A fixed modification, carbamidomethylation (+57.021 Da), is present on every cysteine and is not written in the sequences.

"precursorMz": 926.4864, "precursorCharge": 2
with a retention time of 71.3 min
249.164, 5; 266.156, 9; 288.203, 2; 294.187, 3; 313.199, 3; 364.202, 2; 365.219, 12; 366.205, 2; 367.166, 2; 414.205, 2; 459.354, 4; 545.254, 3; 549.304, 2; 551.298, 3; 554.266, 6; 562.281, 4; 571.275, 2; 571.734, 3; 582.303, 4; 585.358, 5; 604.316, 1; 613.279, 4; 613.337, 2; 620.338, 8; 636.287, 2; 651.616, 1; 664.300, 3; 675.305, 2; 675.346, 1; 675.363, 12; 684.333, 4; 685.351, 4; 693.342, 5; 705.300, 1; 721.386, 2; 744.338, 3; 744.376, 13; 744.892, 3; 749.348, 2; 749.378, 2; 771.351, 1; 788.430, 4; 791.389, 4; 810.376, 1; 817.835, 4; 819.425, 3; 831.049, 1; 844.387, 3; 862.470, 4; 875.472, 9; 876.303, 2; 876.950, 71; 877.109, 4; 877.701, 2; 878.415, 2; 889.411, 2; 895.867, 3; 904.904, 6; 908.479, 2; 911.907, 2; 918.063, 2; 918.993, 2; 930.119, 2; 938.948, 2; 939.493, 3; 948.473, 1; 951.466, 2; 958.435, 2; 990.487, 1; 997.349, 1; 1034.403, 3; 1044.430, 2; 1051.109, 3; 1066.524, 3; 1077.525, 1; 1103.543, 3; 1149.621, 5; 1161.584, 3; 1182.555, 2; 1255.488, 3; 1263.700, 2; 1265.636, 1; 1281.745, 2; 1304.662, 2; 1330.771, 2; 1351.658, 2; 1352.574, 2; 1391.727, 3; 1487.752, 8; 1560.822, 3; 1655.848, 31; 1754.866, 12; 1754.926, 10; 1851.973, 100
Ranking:
  VPPAPSAELDSLLGGCLR (99%)
Theoretical neutral mass: 1850.9560 Da
Bonds covered: 13 of 17
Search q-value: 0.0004
Precursor neutral mass: 1850.958 Da
Order not shown by the fragments: P5-S6, G14-C16, L17-R18
What each peak is: 288.203 -> y2, 294.187 -> b3, 365.219 -> b4, 545.254 -> y5-NH3, 549.304 -> b6, 562.281 -> y5, 613.279 -> int. PSAELD, 620.338 -> b7, 675.363 -> y6, 721.386 -> a8, 744.376 -> y14++, 749.378 -> b8, 788.430 -> y7, 819.425 -> y16-H2O++, 862.470 -> b9, 875.472 -> y8, 876.950 -> y17++, 990.487 -> y9, 1487.752 -> y14, 1655.848 -> y16, 1851.973 -> p

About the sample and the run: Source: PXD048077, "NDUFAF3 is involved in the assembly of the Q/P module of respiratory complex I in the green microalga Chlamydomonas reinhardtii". organism=Chlamydomonas reinhardtii. The study asks how mitochondrial complex I, including the ferredoxin bridge and carbonic anhydrase domain, is assembled in Chlamydomonas reinhardtii, focusing on the assembly factor NDUFAF3. Mitochondria from a strain with C-terminally 3xFLAG-tagged NDUFAF3 were used for anti-FLAG immunoprecipitations, compared with wild-type mitochondria. Protein G immunoprecipitations with or without TYKY antibodies were also run, and interacting proteins were identified by mass spectrometry. Conditions of this sample: material: purified mitochondria; extract: immunoprecipitation eluate. For digestion, trypsin was used. MS used: Q Exactive.